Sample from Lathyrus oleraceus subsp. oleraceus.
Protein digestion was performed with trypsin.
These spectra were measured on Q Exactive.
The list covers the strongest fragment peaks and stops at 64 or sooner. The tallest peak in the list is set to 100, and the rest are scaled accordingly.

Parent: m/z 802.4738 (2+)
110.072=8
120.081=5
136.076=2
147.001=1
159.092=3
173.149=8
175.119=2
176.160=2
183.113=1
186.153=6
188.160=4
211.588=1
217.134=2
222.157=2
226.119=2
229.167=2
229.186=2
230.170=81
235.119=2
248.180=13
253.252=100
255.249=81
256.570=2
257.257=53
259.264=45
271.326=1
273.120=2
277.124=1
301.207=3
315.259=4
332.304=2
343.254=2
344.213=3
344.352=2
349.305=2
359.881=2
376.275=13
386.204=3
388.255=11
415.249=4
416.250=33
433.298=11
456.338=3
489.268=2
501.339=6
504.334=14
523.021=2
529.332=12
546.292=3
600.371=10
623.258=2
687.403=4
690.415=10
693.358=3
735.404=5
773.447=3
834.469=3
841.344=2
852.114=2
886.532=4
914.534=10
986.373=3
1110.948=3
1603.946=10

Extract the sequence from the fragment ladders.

For the precursor at m/z 802.4738 in charge state 2+, the neutral mass is 1602.933 Da.

The y ladder begins at 19.018 (water plus a proton) and is read from the C-terminus:
y1 376.275: +357.257 = K(+229.16)
y2 433.298: +57.023 = G
y3 504.334: +71.036 = A
y4 690.415: +186.081 = W
Remainder from the last y ion to MH+: 913.53 = an unassigned stretch

The b series goes from the N-terminus, and its starting value is a proton (1.007):
b1 416.250: +415.243 = W with the terminal +229.16
b2 529.332: +113.082 = L/I
b3 600.371: +71.039 = A
b4 687.403: +87.032 = S
b6 914.534: +227.131 = a gap that could be A + R, or L/I + N, or Q + V

Putting the steps together: [TMT6plex]-WLAS[227.131 Da]WAGK[TMT6plex]. This is not a full sequence. I and L are not distinguished.

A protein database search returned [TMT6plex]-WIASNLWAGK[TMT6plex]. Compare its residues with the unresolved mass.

NL accounts for the 227.131 gap (calc. 227.127).
The whole peptide comes to 1602.929 Da, against 1602.933 measured.

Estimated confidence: 99%
Explained peaks: [(376.275, "y1 +K[TMT6plex]"), (433.298, "y2 +G"), (504.334, "y3 +A"), (690.415, "y4 +W"), (416.250, "b1 +[TMT6plex]-W"), (529.332, "b2 +I"), (600.371, "b3 +A"), (687.403, "b4 +S"), (914.534, "b6 +NL"), (388.255, "a1"), (501.339, "a2"), (886.532, "a6"), (1603.946, "prec"), (273.120, "int ASN"), (386.204, "int IASN"), (159.092, "immonium W"), (230.170, "whole tag")]